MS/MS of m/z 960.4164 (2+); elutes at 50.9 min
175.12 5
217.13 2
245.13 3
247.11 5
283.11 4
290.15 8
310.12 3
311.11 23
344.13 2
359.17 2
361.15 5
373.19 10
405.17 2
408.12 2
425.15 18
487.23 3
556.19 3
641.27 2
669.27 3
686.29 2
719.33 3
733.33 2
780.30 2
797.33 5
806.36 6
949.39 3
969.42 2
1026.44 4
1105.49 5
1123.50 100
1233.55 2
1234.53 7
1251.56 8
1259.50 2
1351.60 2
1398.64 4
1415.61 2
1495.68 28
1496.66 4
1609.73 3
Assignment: M[Oxidation]YNPFQPGYSSNIDDR
How sure: 99%
PTMs: oxidation on M1 | Formula: C83H118N22O29S | Monoisotopic mass: 1918.8156 Da | Precursor error: +1.4 ppm | Share of listed intensity explained: 93% | Bond coverage: 12 of 15 | Source protein: beta-glucosidase (SMACR_03085, A0A8S8ZG12) | Protein positions: 210-225 | Organism: Sordaria macrospora
Assignments: 1123.50 = y10; 1495.68 = y13; 311.11 = b2; 425.15 = b3; 373.19 = internal PFQ; 290.15 = y2; 1251.56 = y11; 1234.53 = y11-NH3; 806.36 = y7; 247.11 = b2-CH4SO; 1105.49 = y10-H2O; 175.12 = y1; 361.15 = b3-CH4SO; 797.33 = b6; 1398.64 = y12; 283.11 = a2; 1026.44 = y9; 245.13 = internal PF; 669.27 = b5; 1609.73 = y14; 719.33 = y6; 487.23 = internal NPFQ; 217.13 = internal PF-CO; 780.30 = b6-NH3; 408.12 = b3-NH3; 359.17 = internal NPF; 405.17 = y3; 641.27 = a5; 969.42 = y8; 733.33 = b6-CH4SO; 1233.55 = y11-H2O

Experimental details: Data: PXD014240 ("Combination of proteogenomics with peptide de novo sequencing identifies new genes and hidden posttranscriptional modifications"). Sample source (organism): Sordaria macrospora. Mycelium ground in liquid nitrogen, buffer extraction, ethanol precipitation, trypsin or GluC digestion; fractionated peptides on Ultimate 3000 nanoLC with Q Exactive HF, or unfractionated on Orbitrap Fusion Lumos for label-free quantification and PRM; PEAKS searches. Recorded for this sample: strain: R19027 (wild type); genotype: wild type; genome: PRJNA391581; material: mycelium; time: 7 days; medium: BMM liquid medium; method: trypsin digestion, pH 8. Enzymatic digestion was performed using trypsin.